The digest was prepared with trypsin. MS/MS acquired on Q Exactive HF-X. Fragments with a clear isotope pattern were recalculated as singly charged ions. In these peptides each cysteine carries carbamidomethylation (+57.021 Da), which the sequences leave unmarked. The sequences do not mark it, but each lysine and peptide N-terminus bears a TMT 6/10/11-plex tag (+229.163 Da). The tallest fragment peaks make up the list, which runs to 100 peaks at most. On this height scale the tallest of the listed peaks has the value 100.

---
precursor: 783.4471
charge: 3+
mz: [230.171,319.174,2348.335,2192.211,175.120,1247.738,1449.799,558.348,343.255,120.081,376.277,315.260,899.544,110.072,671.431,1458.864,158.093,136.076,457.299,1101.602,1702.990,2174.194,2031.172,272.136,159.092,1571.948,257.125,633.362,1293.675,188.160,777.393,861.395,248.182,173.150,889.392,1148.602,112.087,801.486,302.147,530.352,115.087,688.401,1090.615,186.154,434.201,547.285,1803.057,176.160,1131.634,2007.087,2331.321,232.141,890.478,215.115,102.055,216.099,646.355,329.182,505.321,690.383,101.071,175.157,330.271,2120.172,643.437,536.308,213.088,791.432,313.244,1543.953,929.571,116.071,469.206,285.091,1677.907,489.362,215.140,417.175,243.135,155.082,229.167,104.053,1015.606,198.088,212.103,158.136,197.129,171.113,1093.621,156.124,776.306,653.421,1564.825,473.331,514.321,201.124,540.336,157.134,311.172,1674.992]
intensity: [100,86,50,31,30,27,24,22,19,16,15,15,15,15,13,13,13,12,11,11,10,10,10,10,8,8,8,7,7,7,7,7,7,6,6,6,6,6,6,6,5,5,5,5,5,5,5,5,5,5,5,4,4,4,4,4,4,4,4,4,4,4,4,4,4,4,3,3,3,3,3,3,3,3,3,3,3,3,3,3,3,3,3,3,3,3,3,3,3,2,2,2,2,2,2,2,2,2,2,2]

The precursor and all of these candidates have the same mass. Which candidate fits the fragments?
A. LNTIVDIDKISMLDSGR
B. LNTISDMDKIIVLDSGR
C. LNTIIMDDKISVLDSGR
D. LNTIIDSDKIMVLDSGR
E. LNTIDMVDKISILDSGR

Chosen: D (LNTIIDSDKIMVLDSGR).

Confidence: 99%
Peak assignments:
104.053  immonium M
112.087  immonium R-NH3
158.093  y(1)-NH3
175.120  y(1)
197.129  int. TI-H2O
198.088  int. NT-H2O
215.115  y(2)-NH3
215.140  int. TI
216.099  int. NT
230.171  intact tag
232.141  y(2)
302.147  y(3)-NH3
311.172  int. NTI-H2O
315.260  a(1)
319.174  y(3)
329.182  int. NTI
343.255  b(1)
417.175  y(4)-NH3
434.201  y(4)
457.299  b(2)
530.352  a(3)
540.336  b(3)-H2O
547.285  y(5)
558.348  b(3)
643.437  a(4)
646.355  y(6)
653.421  b(4)-H2O
671.431  b(4)
777.393  y(7)
890.478  y(8)
899.544  b(6)
1101.602  b(8)
1247.738  y(9)
1449.799  y(11)
1458.864  b(9)
1543.953  a(10)
1564.825  y(12)
1571.948  b(10)
1674.992  a(11)
1677.907  y(13)
1702.990  b(11)
2348.335  parent